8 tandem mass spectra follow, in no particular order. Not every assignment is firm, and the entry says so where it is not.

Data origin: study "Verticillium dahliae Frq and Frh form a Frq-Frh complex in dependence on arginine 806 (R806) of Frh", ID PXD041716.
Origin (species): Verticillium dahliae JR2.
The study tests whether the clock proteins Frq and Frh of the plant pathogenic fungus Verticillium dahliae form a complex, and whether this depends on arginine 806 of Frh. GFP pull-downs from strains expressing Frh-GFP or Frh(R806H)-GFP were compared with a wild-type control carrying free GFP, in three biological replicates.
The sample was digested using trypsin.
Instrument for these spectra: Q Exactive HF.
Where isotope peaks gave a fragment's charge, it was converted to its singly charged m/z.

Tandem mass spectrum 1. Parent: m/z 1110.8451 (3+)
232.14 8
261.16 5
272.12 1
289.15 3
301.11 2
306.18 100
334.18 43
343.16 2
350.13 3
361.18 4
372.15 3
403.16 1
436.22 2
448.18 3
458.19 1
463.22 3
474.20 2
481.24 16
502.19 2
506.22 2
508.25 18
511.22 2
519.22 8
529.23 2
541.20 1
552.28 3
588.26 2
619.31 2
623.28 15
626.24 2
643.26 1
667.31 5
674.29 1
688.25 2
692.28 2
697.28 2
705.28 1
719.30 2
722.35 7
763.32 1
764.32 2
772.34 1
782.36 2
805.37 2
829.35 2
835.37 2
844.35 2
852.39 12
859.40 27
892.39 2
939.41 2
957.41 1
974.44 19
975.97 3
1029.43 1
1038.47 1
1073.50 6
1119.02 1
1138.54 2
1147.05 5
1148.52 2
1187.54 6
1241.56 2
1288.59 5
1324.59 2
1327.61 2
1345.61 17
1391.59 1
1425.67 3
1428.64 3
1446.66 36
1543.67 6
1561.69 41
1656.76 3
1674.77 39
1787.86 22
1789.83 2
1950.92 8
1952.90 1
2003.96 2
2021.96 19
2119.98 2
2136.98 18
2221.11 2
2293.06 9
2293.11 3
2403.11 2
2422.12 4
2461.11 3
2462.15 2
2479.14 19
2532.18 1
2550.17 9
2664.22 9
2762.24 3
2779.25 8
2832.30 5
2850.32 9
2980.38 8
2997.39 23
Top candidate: (cam)-YLFADNAGEGVDAYIIDTGTNVDHVDFEGR (0.60); anything else (0.40)
Fragment ions:
| m/z | ion |
|---|---|
| 232.14 | y2 |
| 261.16 | internal LF |
| 272.12 | internal GVD |
| 301.11 | internal ADN |
| 306.18 | a2 |
| 334.18 | b2 |
| 343.16 | internal GEGV |
| 350.13 | internal DAY |
| 361.18 | y3 |
| 372.15 | internal ADNA |
| 448.18 | internal FADN |
| 463.22 | internal DAYI |
| 481.24 | b3 |
| 508.25 | y4 |
| 552.28 | b4 |
| 623.28 | y5 |
| 667.31 | b5 |
| 722.35 | y6 |
| 764.32 | b6-NH3 |
| 772.34 | y14-H2O^2+ |
| 835.37 | b7-NH3 |
| 852.39 | b7 |
| 859.40 | y7 |
| 892.39 | b8-NH3 |
| 957.41 | y8-NH3 |
| 974.44 | y8 |
| 975.97 | y17^2+ |
| 1073.50 | y9 |
| 1138.54 | y21-NH3^2+ |
| 1147.05 | y21^2+ |
| 1187.54 | y10 |
| 1288.59 | y11 |
| 1327.61 | y12-H2O |
| 1345.61 | y12 |
| 1446.66 | y13 |
| 1543.67 | b14 |
| 1561.69 | y14 |
| 1656.76 | b15 |
| 1674.77 | y15 |
| 1787.86 | y16 |
| 1950.92 | y17 |
| 2003.96 | y18-H2O |
| 2021.96 | y18 |
| 2119.98 | y19-NH3 |
| 2136.98 | y19 |
| 2293.06 | y21 |
| 2422.12 | y22 |
| 2461.11 | y23-H2O |
| 2479.14 | y23 |
| 2532.18 | y24-H2O |
| 2550.17 | y24 |
| 2664.22 | y25 |
| 2762.24 | y26-NH3 |
| 2779.25 | y26 |

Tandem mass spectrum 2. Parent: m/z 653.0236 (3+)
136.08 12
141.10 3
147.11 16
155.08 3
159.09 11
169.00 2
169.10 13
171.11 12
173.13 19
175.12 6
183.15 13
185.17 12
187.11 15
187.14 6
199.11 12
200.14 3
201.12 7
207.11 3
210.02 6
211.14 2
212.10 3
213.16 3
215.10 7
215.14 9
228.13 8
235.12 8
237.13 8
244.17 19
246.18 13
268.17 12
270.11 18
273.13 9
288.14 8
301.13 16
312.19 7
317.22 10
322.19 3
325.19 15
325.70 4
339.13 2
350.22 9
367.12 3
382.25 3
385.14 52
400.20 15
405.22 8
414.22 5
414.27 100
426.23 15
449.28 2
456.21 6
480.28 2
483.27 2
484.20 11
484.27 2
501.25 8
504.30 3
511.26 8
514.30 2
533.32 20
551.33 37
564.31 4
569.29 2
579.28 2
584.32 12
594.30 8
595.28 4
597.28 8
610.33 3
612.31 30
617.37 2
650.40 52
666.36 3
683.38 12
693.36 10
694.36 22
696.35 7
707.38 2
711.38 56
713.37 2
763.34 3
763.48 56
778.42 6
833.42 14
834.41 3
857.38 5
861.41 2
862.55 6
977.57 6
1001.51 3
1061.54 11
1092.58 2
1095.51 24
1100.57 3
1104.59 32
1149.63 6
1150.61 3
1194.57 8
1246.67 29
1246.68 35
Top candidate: TPINWVPGDDVIVHPAVK (0.99)
Fragment ions:
| m/z | ion |
|---|---|
| 141.10 | internal PA-CO |
| 147.11 | y1 |
| 155.08 | internal PG |
| 159.09 | imm. W |
| 169.10 | internal PA |
| 171.11 | a2 |
| 183.15 | internal PI-CO |
| 185.17 | internal VI-CO |
| 187.11 | internal DV-CO |
| 199.11 | b2 |
| 200.14 | internal IN-CO |
| 211.14 | internal PI |
| 213.16 | internal VI |
| 215.10 | internal DV |
| 228.13 | internal IN |
| 235.12 | internal HP |
| 237.13 | internal VH |
| 246.18 | y2 |
| 268.17 | internal PAV |
| 270.11 | internal PGD |
| 273.13 | internal NW-CO |
| 301.13 | internal NW |
| 312.19 | b3 |
| 317.22 | y3 |
| 325.19 | internal PIN |
| 325.70 | y6^2+ |
| 350.22 | internal IVH |
| 382.25 | y7^2+ |
| 385.14 | internal PGDD |
| 400.20 | internal NWV |
| 405.22 | internal VHPA |
| 414.27 | y4 |
| 426.23 | b4 |
| 449.28 | internal VIVH |
| 480.28 | y9-H2O^2+ |
| 484.20 | internal PGDDV |
| 511.26 | internal PINW |
| 551.33 | y5 |
| 584.32 | a5 |
| 594.30 | b5-H2O |
| 595.28 | b5-NH3 |
| 597.28 | internal PGDDVI |
| 610.33 | internal PINWV |
| 612.31 | b5 |
| 650.40 | y6 |
| 693.36 | b6-H2O |
| 694.36 | b6-NH3 |
| 711.38 | b6 |
| 763.48 | y7 |
| 862.55 | y8 |
| 977.57 | y9 |
| 1095.51 | b10 |
| 1149.63 | y11 |
| 1246.68 | y12 |

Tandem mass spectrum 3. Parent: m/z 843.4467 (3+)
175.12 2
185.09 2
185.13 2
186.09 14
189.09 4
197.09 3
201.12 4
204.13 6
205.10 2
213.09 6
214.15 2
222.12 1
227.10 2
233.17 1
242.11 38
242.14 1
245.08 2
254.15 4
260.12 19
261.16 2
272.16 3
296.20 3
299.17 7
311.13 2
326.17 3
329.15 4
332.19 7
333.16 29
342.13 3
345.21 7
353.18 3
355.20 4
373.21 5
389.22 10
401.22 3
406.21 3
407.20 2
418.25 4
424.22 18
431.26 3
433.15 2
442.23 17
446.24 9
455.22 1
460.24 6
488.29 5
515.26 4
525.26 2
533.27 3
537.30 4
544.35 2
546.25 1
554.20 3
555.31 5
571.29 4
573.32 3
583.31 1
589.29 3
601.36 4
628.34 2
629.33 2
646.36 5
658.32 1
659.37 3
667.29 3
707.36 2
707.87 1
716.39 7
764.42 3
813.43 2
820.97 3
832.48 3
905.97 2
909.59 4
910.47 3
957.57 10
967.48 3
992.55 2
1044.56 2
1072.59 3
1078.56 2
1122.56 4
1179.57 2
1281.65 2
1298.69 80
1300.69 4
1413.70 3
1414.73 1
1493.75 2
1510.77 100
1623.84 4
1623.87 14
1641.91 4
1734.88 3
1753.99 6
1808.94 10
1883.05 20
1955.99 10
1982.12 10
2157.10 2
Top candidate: unidentified

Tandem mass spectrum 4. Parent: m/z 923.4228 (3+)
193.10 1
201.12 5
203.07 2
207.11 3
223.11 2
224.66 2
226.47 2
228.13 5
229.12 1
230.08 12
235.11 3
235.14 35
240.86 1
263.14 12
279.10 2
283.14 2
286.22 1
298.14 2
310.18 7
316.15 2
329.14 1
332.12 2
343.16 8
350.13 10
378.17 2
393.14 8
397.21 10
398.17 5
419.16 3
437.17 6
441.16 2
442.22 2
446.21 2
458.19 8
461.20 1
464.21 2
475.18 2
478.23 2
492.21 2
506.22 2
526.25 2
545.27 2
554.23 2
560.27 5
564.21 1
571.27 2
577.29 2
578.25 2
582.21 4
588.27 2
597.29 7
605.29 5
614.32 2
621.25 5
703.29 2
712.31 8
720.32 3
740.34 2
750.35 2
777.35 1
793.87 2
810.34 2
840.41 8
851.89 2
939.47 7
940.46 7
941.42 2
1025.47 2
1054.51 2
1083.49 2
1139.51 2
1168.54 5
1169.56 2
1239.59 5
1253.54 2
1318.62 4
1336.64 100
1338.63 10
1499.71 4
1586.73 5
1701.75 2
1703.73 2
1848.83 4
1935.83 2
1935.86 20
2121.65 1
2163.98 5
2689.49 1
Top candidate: VYN(deam)NLDISFDSYPANDVKDAESYK (0.95)
Fragment ions:
| m/z | ion |
|---|---|
| 201.12 | internal IS |
| 203.07 | internal DS |
| 207.11 | internal SF-CO |
| 228.13 | internal NL |
| 229.12 | internal LD |
| 230.08 | internal N(deam)N |
| 235.11 | internal SF |
| 235.14 | a2 |
| 263.14 | b2 |
| 279.10 | internal YN(deam) |
| 283.14 | internal PAN |
| 298.14 | internal DIS-H2O |
| 310.18 | y2 |
| 316.15 | internal DIS |
| 329.14 | internal NDV |
| 332.12 | internal SFD-H2O |
| 343.16 | internal N(deam)NL |
| 350.13 | internal SFD |
| 378.17 | b3 |
| 393.14 | internal YN(deam)N |
| 397.21 | y3 |
| 398.17 | internal PAND |
| 437.17 | internal SFDS |
| 458.19 | internal N(deam)NLD |
| 464.21 | a4 |
| 475.18 | b4-NH3 |
| 492.21 | b4 |
| 506.22 | internal YN(deam)NL |
| 526.25 | y4 |
| 577.29 | a5 |
| 588.27 | b5-NH3 |
| 597.29 | y5 |
| 605.29 | b5 |
| 703.29 | b6-NH3 |
| 712.31 | y6 |
| 720.32 | b6 |
| 750.35 | y13^2+ |
| 793.87 | y14^2+ |
| 840.41 | y7 |
| 939.47 | y8 |
| 1054.51 | y9 |
| 1168.54 | y10 |
| 1239.59 | y11 |
| 1318.62 | y12-H2O |
| 1336.64 | y12 |
| 1499.71 | y13 |
| 1586.73 | y14 |
| 1701.75 | y15 |
| 1848.83 | y16 |
| 1935.86 | y17 |
| 2163.98 | y19 |

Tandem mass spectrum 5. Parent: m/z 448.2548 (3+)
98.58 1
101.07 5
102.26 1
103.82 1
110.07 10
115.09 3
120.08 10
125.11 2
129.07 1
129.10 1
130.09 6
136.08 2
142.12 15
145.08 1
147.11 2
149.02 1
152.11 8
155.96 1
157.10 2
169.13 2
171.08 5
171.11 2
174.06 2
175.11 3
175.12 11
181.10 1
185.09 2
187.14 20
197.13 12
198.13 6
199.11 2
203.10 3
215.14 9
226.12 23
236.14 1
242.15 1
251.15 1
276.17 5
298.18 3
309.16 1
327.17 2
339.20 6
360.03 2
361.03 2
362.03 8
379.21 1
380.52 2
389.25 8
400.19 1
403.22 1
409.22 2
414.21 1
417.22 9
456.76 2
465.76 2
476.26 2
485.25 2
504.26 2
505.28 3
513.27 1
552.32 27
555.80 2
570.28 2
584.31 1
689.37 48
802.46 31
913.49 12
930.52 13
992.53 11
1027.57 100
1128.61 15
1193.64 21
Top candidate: LTTPQLHYLTR (0.99)
Fragment ions:
| m/z | ion |
|---|---|
| 101.07 | imm. Q |
| 110.07 | imm. H |
| 136.08 | imm. Y |
| 171.11 | internal TP-CO |
| 175.12 | y1 |
| 181.10 | internal TP-H2O |
| 185.09 | internal TT-H2O |
| 187.14 | a2 |
| 197.13 | b2-H2O |
| 198.13 | internal PQ-CO |
| 199.11 | internal TP |
| 203.10 | internal TT |
| 215.14 | b2 |
| 226.12 | internal PQ |
| 242.15 | internal QL |
| 251.15 | internal LH |
| 276.17 | y2 |
| 298.18 | b3-H2O |
| 309.16 | internal TPQ-H2O |
| 327.17 | internal TPQ |
| 339.20 | internal PQL |
| 379.21 | internal QLH |
| 389.25 | y3 |
| 414.21 | internal LHY |
| 456.76 | y7-H2O^2+ |
| 465.76 | y7^2+ |
| 476.26 | internal PQLH |
| 552.32 | y4 |
| 689.37 | y5 |
| 802.46 | y6 |
| 913.49 | y7-NH3 |
| 930.52 | y7 |
| 1027.57 | y8 |
| 1128.61 | y9 |

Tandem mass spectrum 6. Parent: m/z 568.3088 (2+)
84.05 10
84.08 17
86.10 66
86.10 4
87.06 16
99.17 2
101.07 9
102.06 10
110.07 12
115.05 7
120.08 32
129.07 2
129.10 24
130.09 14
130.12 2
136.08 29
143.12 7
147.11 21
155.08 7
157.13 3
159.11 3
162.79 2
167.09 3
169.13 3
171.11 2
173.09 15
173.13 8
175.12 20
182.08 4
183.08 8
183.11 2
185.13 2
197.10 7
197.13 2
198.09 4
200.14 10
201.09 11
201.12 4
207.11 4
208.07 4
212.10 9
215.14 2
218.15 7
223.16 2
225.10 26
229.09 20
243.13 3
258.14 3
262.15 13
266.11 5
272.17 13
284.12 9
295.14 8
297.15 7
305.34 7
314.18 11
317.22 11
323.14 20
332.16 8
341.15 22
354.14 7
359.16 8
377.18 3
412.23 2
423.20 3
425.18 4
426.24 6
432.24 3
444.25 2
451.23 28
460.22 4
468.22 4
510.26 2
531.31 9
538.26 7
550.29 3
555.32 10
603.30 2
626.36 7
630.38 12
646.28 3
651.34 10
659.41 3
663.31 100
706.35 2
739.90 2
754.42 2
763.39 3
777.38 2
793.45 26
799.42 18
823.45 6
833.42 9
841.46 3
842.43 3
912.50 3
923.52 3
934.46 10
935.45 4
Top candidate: GGNIYVVDGIK isolated at M+1 (0.90)
Fragment ions:
| m/z | ion |
|---|---|
| 84.08 | imm. K-NH3 |
| 86.10 | imm. L/I |
| 87.06 | a2 |
| 115.05 | b2 |
| 129.10 | y1-H2O |
| 130.09 | y1-NH3 |
| 136.08 | imm. Y |
| 147.11 | y1 |
| 229.09 | b3 |
| 317.22 | y3 |
| 432.24 | y4 |
| 531.31 | y5 |
| 630.38 | y6 |
| 793.45 | y7 |

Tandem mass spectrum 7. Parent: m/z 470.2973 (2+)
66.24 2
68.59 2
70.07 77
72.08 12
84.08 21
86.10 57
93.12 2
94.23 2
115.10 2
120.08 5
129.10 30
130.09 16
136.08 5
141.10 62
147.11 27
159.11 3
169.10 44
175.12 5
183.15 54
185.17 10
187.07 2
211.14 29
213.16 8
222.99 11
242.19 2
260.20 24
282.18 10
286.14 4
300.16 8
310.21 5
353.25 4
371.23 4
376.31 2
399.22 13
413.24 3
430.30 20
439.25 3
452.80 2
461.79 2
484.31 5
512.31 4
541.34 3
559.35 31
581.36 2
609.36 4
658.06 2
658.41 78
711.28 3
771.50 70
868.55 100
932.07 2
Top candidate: APLVEGILK (0.99)
Fragment ions:
| m/z | ion |
|---|---|
| 70.07 | imm. P |
| 72.08 | imm. V |
| 84.08 | imm. K-NH3 |
| 86.10 | imm. L/I |
| 129.10 | y1-H2O |
| 130.09 | y1-NH3 |
| 141.10 | a2 |
| 147.11 | y1 |
| 169.10 | b2 |
| 183.15 | internal PL-CO |
| 185.17 | internal LV-CO |
| 187.07 | internal EG |
| 211.14 | internal PL |
| 213.16 | internal LV |
| 242.19 | y2-H2O |
| 260.20 | y2 |
| 282.18 | b3 |
| 286.14 | internal VEG |
| 300.16 | internal EGI |
| 310.21 | internal PLV |
| 399.22 | internal LVEG |
| 413.24 | internal EGIL |
| 430.30 | y4 |
| 439.25 | internal PLVE |
| 461.79 | precursor-NH3^2+ |
| 541.34 | y5-H2O |
| 559.35 | y5 |
| 609.36 | internal PLVEGI |
| 658.41 | y6 |
| 771.50 | y7 |
| 868.55 | y8 |

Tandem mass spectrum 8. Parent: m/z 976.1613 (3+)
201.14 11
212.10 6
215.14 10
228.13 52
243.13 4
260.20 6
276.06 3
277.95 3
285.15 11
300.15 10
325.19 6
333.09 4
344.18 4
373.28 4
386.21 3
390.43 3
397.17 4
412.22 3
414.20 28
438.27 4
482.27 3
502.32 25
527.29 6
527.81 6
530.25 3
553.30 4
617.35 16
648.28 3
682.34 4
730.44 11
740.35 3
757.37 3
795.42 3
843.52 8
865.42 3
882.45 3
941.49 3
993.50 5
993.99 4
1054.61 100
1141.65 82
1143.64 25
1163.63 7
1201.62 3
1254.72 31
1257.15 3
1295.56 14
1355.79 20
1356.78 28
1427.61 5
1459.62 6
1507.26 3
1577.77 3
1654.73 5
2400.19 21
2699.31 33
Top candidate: NIGEITELAGC(cam)DYLTISPNLLDELLK + a sodium ion in place of a proton (+21.982 Da) (site open) (0.90)
Fragment ions:
| m/z | ion |
|---|---|
| 212.10 | internal PN |
| 215.14 | internal IT |
| 228.13 | b2 |
| 243.13 | internal EI |
| 260.20 | y2 |
| 285.15 | b3 |
| 300.15 | internal IGE |
| 325.19 | internal PNL |
| 344.18 | internal EIT |
| 373.28 | y3 |
| 397.17 | b4-NH3 |
| 412.22 | internal ISPN |
| 414.20 | b4 |
| 438.27 | internal PNLL |
| 502.32 | y4 |
| 527.29 | b5 |
| 527.81 | y9^2+ |
| 617.35 | y5 |
| 682.34 | internal PNLLDE |
| 730.44 | y6 |
| 740.35 | b7-NH3 |
| 757.37 | b7 |
| 843.52 | y7 |
| 941.49 | b9 |
| 993.50 | y17^2+ |
| 1054.61 | y9 |
| 1141.65 | y10 |
| 1254.72 | y11 |
| 1257.15 | y22^2+ |
| 1295.56 | b12 |
| 1355.79 | y12 |
| 1654.73 | b15-H2O |
| 2400.19 | y21 |
| 2699.31 | y24 |